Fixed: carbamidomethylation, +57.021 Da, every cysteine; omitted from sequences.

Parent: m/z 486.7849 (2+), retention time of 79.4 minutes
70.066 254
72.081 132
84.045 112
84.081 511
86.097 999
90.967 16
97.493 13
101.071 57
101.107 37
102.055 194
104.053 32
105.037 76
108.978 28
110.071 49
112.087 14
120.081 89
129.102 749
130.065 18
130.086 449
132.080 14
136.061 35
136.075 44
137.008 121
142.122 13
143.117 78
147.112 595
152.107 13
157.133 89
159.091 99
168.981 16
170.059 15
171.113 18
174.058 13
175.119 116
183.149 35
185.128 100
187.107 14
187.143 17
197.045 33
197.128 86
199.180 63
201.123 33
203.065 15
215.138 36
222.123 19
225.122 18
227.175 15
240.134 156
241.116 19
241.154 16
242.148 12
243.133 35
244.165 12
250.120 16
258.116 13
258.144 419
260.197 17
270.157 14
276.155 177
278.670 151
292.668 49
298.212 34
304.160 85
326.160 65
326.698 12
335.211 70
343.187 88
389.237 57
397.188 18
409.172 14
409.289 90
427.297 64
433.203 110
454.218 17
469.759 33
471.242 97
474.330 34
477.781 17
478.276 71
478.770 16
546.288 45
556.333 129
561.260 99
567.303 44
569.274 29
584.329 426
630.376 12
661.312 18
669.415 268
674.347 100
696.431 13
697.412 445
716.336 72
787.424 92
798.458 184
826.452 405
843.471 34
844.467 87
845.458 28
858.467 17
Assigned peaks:
- y1+ +K, 147.112
- y2+ +E, 276.155
- y3+ +I, 389.237
- y5+ +QL, 630.376
- b2+ +WR, 343.187
- b3+ +Q, 471.242
- b4+ +L, 584.329
- b4++, 292.668
- b5+ +I, 697.412
- b6+ +E, 826.452
- y1-H2O+, 129.102
- y1-NH3+, 130.086
- y2-H2O+, 258.144
- b2-NH3+, 326.160
- b3-NH3+, 454.218
- b4-NH3+, 567.303
- a4+, 556.333
- a5+, 669.415
- a6+, 798.458
- precursor-H2O++, 477.781
- internal-LI-CO, 199.180
- internal-IE-CO, 215.138
- internal-IE-H2O, 225.122
- internal-LI, 227.175
- internal-QL, 242.148
- internal-IE, 243.133
- Imm-E-H2O, 84.045
- Imm-K-NH3, 84.081
- Imm-L/I, 86.097
- Imm-Q, 101.071
- Imm-K, 101.107
- Imm-E, 102.055
- Imm-R-NH3, 112.087
- Imm-W, 159.091
What it could be:
- WRQLIEK, almost certain, 99%
Modifications: none
Theoretical neutral mass: 971.5553 Da
Backbone bonds with an ion: 5 of 6
Order taken from the database: W1-R2

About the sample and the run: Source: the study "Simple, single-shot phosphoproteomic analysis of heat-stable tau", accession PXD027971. The study covers Macaca mulatta and Rattus norvegicus. Recorded for this sample: material: dorsolateral prefrontal cortex; time: 25.3 years of age; age group: aged; extract: heat-stable fraction, total lysate (unenriched). The peptides come from proteins digested with trypsin. The instrument used was Q Exactive.